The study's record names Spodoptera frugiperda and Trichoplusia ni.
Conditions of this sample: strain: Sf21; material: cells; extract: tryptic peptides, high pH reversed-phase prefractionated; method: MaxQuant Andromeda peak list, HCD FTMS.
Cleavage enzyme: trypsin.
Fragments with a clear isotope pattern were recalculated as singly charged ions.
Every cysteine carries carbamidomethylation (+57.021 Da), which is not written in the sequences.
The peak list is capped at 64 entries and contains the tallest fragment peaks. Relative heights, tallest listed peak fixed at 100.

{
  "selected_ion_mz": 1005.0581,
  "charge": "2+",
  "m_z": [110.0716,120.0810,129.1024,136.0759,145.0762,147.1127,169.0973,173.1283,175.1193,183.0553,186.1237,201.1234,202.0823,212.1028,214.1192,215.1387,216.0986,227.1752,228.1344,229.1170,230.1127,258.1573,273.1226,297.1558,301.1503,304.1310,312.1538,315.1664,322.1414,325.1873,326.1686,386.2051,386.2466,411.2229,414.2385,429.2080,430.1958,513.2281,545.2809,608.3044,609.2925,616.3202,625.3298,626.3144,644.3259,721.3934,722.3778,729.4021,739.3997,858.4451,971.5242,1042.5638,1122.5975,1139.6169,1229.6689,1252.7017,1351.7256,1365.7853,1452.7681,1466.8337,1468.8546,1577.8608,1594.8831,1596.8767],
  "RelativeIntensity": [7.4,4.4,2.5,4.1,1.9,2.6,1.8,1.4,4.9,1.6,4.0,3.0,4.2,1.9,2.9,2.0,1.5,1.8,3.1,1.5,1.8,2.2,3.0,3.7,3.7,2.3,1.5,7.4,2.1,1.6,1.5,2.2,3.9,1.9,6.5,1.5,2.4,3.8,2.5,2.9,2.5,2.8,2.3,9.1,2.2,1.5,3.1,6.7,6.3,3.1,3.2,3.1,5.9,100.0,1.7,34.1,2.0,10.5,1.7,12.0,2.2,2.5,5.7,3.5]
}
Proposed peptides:
* ISNVQ[Deamidated]TIIPALELANQQR: weak, 50%
* ISNVQTIIPALELANQQR as its M+1 isotope: weak, 45%
The extra dalton could be deamidation or an isotope peak.
Neutral mass: 2008.102 Da
Peak labels (top candidate):
m/z 169.0973: PA internal
m/z 173.1283: a2
m/z 175.1193: y1
m/z 186.1237: NV-CO internal
m/z 201.1234: b2
m/z 202.0823: SN internal
m/z 214.1192: NV internal
m/z 215.1387: TI internal
m/z 227.1752: II internal
m/z 229.1170: VQ[Deamidated] internal
m/z 297.1558: b3-H2O
m/z 301.1503: SNV internal
m/z 315.1664: b3
m/z 411.2229: PALE internal
m/z 414.2385: b4
m/z 430.1958: SNVQ[Deamidated] internal
m/z 545.2809: y4
m/z 616.3202: y5
m/z 626.3144: b6-H2O
m/z 644.3259: b6
m/z 729.4021: y6
m/z 739.3997: b7-H2O
m/z 858.4451: y7
m/z 971.5242: y8
m/z 1042.5638: y9
m/z 1122.5975: y10-NH3
m/z 1139.6169: y10
m/z 1252.7017: y11
m/z 1365.7853: y12
m/z 1466.8337: y13
m/z 1577.8608: y14-H2O